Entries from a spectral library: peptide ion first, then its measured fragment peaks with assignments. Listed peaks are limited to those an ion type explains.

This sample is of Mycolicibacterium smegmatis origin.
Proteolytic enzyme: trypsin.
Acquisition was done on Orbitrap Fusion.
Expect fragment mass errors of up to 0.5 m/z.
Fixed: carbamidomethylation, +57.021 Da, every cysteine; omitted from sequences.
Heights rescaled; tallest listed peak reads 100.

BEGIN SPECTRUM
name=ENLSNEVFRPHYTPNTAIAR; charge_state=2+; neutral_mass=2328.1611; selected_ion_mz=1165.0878
m/z (Th)	Rel. Int.	annotation
158.12	10	y1-NH3
175.15	37	y1
244.03	8	b2
430.22	10	y4
687.37	8	b6
742.56	13	y7
822.24	10	y14++
1006.52	8	y9
1100.67	29	y19++
1156.42	100	prec-H2O++
1240.63	21	y11
1241.75	10	y11 isotope
END SPECTRUM
Confidence in the match: 0.99

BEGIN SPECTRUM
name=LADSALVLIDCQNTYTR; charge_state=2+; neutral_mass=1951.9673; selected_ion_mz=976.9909
m/z (Th)	Rel. Int.	annotation
136.10	40	imm Y
175.11	57	y1
185.10	34	b2
272.18	29	a3
300.15	40	b3
440.16	34	b5-H2O
571.24	29	b6
942.32	39	y7
1057.42	77	y8
1058.50	45	y8 isotope
1170.56	100	y9
1171.48	35	y9 isotope
1283.64	80	y10
1284.62	65	y10 isotope
END SPECTRUM
Confidence in the match: 0.99

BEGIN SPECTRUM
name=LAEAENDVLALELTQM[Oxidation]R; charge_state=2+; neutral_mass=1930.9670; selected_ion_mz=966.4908
m/z (Th)	Rel. Int.	annotation
157.05	41	a2 or y1-H2O
185.17	100	b2
664.32	61	y5
743.39	55	b7
793.42	74	y6
842.42	91	b8
906.52	57	y7
977.47	53	y8
1026.67	95	b10
1090.65	66	y9
1091.57	52	y9 isotope
END SPECTRUM
Confidence in the match: 0.99

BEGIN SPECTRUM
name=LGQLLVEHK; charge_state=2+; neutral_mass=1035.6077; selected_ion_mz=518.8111
m/z (Th)	Rel. Int.	annotation
129.10	14	y1-H2O
143.12	11	a2
147.12	15	y1
171.09	21	b2
266.17	26	y2-H2O
284.22	65	y2
299.15	100	b3
384.24	10	a4
395.23	28	b4-NH3 or y3-H2O
412.16	17	b4
413.25	35	y3
462.25	13	y8++
512.28	42	y4
513.35	9	y4 isotope
607.32	11	y5-H2O or b6-NH3
625.43	67	y5
626.44	14	y5 isotope
738.45	59	y6
739.40	18	y6 isotope
923.59	50	y8
924.57	16	y8 isotope
END SPECTRUM
Confidence in the match: 0.99